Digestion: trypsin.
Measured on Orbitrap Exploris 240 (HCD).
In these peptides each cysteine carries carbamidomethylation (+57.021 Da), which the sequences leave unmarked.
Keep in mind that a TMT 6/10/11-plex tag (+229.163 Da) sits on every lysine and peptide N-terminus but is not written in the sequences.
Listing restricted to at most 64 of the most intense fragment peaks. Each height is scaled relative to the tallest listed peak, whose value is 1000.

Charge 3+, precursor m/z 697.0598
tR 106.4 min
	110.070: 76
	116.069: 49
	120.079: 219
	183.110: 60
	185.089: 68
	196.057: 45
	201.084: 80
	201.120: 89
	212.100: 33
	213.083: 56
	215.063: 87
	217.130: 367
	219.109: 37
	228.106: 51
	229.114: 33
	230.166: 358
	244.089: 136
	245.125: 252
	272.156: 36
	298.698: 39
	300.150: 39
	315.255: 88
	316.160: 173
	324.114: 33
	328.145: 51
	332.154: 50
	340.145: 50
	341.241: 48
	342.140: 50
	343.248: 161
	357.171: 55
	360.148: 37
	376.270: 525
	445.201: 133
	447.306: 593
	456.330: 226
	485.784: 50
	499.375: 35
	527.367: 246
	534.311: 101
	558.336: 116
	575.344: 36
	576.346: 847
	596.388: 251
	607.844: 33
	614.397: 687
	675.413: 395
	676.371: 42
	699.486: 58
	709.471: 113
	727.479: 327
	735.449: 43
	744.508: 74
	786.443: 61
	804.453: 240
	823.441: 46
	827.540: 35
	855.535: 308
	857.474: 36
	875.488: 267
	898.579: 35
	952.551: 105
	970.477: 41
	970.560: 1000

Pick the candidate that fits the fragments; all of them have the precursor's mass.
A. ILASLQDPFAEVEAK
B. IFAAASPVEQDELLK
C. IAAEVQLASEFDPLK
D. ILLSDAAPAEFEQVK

A

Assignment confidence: secure, 99%
What each peak is: 120.079 -> immonium F | 183.110 -> int. SL-18 | 185.089 -> int. DP-28 | 201.084 -> int. AE | 201.120 -> int. SL | 213.083 -> int. DP | 217.130 -> int. PF-28 | 219.109 -> int. FA | 229.114 -> int. EV | 230.166 -> intact tag | 244.089 -> int. QD | 245.125 -> int. PF | 272.156 -> int. LAS | 300.150 -> int. AEV | 315.255 -> a1 | 316.160 -> int. PFA | 343.248 -> b1 | 357.171 -> int. LQD | 360.148 -> int. DPF | 376.270 -> y1 | 445.201 -> int. PFAE | 447.306 -> y2 | 456.330 -> b2 | 499.375 -> a3 | 527.367 -> b3 | 558.336 -> y3-18 | 576.346 -> y3 | 596.388 -> b4-18 | 614.397 -> b4 | 675.413 -> y4 | 699.486 -> a5 | 709.471 -> b5-18 | 727.479 -> b5 | 786.443 -> y5-18 | 804.453 -> y5 | 827.540 -> a6 | 855.535 -> b6 | 857.474 -> y6-18 | 875.488 -> y6 | 952.551 -> b7-18 | 970.560 -> b7